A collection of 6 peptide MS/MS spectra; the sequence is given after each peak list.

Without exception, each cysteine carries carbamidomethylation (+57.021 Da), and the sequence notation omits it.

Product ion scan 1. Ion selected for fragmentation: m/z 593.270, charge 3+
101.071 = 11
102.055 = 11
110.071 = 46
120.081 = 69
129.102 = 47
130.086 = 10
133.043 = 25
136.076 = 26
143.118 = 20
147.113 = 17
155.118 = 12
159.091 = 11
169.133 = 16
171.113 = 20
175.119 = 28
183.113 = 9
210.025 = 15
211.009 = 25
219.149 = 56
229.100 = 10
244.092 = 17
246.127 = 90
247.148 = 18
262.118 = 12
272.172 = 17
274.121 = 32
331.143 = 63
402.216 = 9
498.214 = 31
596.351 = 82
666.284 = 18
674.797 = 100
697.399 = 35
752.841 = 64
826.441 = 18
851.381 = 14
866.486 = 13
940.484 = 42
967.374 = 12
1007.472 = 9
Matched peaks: 133.043: a1 | 136.076: Y immonium | 143.118: int LG-CO | 171.113: int LG | 175.119: y1 | 246.127: a2 | 274.121: b2 | 331.143: b3 | 498.214: y3 | 666.284: y11-NH3^2+ | 674.797: y11^2+ | 752.841: y13^2+ | 967.374: y7
Best match: CLGVPGARPCPDYCR
Chance of being right: 0.90
Monoisotopic mass: 1776.7858 Da; Explained intensity: 45%; Organism: Homo sapiens; Neutral mass: 1776.788 Da; Order taken from the database: C1-L2, P5-R8, P9-D12, Y13-C14

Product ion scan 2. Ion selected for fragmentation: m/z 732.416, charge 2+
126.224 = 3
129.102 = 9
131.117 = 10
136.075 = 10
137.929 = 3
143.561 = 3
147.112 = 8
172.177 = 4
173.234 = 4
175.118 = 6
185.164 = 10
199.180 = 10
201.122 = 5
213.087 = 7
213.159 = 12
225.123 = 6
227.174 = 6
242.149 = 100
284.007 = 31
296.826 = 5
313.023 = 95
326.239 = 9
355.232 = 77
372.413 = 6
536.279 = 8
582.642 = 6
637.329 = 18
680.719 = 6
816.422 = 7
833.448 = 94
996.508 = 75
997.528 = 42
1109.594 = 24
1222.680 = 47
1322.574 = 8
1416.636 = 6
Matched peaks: 129.102: y1-H2O | 136.075: Y immonium | 147.112: y1 | 199.180: int LI-CO | 201.122: int VT | 225.123: b2-NH3 | 227.174: int LI | 242.149: b2 | 355.232: b3 | 536.279: y4 | 637.329: y5 | 816.422: y7-NH3 | 833.448: y7 | 996.508: y8 | 1109.594: y9 | 1222.680: y10
Best match: IQLIYPVTNFQK
Chance of being right: 0.99
Monoisotopic mass: 1462.8184 Da; Explained intensity: 64%; Organism: Homo sapiens; Neutral mass: 1462.817 Da; Order taken from the database: I1-Q2, P6-V7, N9-Q11

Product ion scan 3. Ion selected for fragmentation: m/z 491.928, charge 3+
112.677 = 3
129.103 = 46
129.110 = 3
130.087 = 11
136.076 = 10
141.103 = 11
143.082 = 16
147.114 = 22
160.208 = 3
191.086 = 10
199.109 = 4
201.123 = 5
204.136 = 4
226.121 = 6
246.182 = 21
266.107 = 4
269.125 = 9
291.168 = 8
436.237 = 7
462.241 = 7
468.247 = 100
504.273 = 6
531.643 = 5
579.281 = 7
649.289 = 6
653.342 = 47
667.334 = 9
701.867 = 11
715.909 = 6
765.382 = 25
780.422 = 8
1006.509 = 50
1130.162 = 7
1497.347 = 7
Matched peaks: 129.103: y1-H2O | 130.087: y1-NH3 | 136.076: Y immonium | 141.103: a2 | 147.114: y1 | 226.121: b3 | 246.182: y2 | 269.125: int PGN | 468.247: y12^3+ | 504.273: y4 | 653.342: y11^2+ | 667.334: y5 | 701.867: y12^2+ | 780.422: y6 | 1006.509: y8
Best match: APGNKPELYEEVK
Chance of being right: 0.99
Monoisotopic mass: 1472.7511 Da; Explained intensity: 73%; Organism: Homo sapiens; Neutral mass: 1472.762 Da; Order taken from the database: N4-K5, P6-E7

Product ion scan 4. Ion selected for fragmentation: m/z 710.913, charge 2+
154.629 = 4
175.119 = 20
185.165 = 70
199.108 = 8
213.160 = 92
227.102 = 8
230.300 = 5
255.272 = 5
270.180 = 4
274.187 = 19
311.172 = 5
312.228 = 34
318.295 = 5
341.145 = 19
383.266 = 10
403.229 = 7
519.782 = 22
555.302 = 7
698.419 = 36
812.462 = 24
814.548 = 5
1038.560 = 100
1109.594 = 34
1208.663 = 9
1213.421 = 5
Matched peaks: 175.119: y1 | 185.165: a2 | 199.108: int PE-CO | 213.160: b2 | 227.102: int PE | 274.187: y2 | 311.172: int NPV | 312.228: b3 | 341.145: int PEN | 383.266: b4 | 403.229: y3 | 519.782: y9^2+ | 555.302: y10^2+ | 698.419: y6 | 812.462: y7 | 1038.560: y9 | 1109.594: y10 | 1208.663: y11
Best match: VLVAPENPVVEVR
Chance of being right: 0.99
Monoisotopic mass: 1419.8086 Da; Explained intensity: 94%; Organism: Homo sapiens; Neutral mass: 1419.811 Da; Order taken from the database: V1-L2, P5-E6, P8-V10

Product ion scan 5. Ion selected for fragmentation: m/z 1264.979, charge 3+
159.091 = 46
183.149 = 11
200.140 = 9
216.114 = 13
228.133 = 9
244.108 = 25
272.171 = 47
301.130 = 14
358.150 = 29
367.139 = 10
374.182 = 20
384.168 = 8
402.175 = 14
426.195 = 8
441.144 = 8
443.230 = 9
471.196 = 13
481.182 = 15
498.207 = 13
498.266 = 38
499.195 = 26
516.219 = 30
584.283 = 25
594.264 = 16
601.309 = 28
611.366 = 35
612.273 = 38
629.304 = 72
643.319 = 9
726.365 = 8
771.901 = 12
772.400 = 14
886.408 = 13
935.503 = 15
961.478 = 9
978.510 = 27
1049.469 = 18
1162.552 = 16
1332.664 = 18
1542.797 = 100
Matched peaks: 159.091: W immonium | 228.133: int GLG | 272.171: y2 | 358.150: int GWN | 402.175: int SAGW | 498.266: y4 | 771.901: y13^2+ | 772.400: y13^2+ M+1 | 886.408: y7 | 978.510: y16^2+ | 1049.469: y8 | 1162.552: y9 | 1332.664: y11 | 1542.797: y13
Best match: [+43.0058]-QLRGKKSCHTGLGRSAGWNIPIGLLYCDLPEPR
Chance of being right: 0.90
Monoisotopic mass: 3791.9464 Da; Explained intensity: 45%; Organism: Homo sapiens; Neutral mass: 3791.915 Da; Order taken from the database: Q1-G17, W18-I20, P21-I22, G23-L24, C27-L29, P30-E31, P32-R33

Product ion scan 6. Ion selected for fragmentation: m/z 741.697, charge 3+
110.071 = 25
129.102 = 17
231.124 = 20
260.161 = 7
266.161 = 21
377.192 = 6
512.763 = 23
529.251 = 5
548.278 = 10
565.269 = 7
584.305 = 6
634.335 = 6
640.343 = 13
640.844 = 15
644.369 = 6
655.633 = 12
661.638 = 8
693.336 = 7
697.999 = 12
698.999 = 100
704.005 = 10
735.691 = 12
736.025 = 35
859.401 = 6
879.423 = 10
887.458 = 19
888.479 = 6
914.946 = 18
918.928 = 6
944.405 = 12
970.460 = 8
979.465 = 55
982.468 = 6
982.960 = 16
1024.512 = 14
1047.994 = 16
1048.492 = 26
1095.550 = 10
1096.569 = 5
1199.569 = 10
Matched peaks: 110.071: H immonium | 260.161: y2 | 266.161: b2 | 377.192: b3-H2O | 512.763: y8^2+ | 529.251: b9^2+ | 548.278: y9^2+ | 640.343: y11^2+ | 640.844: y11^2+ M+1 | 644.369: y5 | 698.999: y18^3+ | 735.691: parent-H2O^3+ | 736.025: parent-NH3^3+ | 859.401: b15-H2O^2+ | 879.423: y15^2+ | 887.458: y7 | 914.946: y16^2+ | 944.405: b8 | 970.460: y17-H2O^2+ | 979.465: y17^2+ | 982.468: b17^2+ | 1024.512: y8 | 1047.994: y18^2+ | 1048.492: y18^2+ M+1 | 1095.550: y9 | 1199.569: b11
Best match: KHEAFESDLAAHQDRVEQI
Chance of being right: 0.99
Monoisotopic mass: 2222.0716 Da; Explained intensity: 78%; Neutral mass: 2222.069 Da; Order taken from the database: F5-D8, Q13-D14, R15-E17, Q18-I19

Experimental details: The specimen is from Homo sapiens. Fragmented by HCD.